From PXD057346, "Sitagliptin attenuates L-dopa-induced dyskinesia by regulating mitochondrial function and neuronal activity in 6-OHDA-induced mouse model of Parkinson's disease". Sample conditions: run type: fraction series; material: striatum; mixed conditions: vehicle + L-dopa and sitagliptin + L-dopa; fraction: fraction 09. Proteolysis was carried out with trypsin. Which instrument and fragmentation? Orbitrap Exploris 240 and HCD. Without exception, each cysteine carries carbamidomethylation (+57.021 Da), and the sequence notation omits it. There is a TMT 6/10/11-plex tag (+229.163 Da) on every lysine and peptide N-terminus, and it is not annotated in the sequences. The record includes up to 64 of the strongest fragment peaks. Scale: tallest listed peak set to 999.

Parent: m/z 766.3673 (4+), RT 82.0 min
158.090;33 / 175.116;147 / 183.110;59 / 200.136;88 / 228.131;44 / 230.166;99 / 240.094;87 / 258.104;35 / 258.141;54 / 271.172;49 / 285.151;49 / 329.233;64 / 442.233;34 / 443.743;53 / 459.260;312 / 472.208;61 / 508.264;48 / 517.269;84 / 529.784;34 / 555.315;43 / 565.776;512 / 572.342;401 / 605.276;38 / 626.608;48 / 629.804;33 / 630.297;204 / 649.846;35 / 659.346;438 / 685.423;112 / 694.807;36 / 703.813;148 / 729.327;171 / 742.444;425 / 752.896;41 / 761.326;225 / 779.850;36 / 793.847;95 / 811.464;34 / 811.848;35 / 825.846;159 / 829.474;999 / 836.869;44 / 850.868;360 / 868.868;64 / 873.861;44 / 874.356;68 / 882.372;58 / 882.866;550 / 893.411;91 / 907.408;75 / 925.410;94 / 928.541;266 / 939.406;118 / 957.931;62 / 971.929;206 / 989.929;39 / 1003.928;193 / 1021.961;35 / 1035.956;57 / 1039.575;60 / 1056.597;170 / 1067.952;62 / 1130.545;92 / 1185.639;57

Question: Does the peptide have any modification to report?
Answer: Yes. Modification entry: deamidation on N8 and oxidation on M10.

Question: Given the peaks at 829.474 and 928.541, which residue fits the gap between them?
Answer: The gap comes to 99.067. The residue that fits is valine (V), residue mass 99.068.

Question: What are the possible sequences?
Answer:
  VTNDAREN(deam)EM(ox)DENLEQVSGIIGNLR, probability 99%

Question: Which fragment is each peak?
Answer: y1-NH3 at 158.090, y1 at 175.116, internal NL-CO at 200.136, internal NL at 228.131, intact tag at 230.166, internal EQ-H2O at 240.094, internal EQ at 258.104, internal SGI at 258.141, y2-NH3 at 271.172, internal IGN at 285.151, b1 at 329.233, y4-NH3 at 442.233, b6^2 at 443.743, y4 at 459.260, internal DARE at 472.208, b7^2 at 508.264, y5-NH3 at 555.315, b8^2 at 565.776, y5 at 572.342, b9^2 at 630.297, b4 at 659.346, y6 at 685.423, b10-H2O^2 at 694.807, b10^2 at 703.813, y7 at 742.444, b11^2 at 761.326, y8-H2O at 811.464, b12^2 at 825.846, y8 at 829.474, b13-H2O^2 at 873.861, b13-NH3^2 at 874.356, b13^2 at 882.866, y9 at 928.541, b14^2 at 939.406, b15^2 at 1003.928, y10-NH3 at 1039.575, y10 at 1056.597, b16^2 at 1067.952, b8 at 1130.545, y11 at 1185.639

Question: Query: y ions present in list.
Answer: y1, y4, y5, y6, y7, y8, y9, y10 and y11.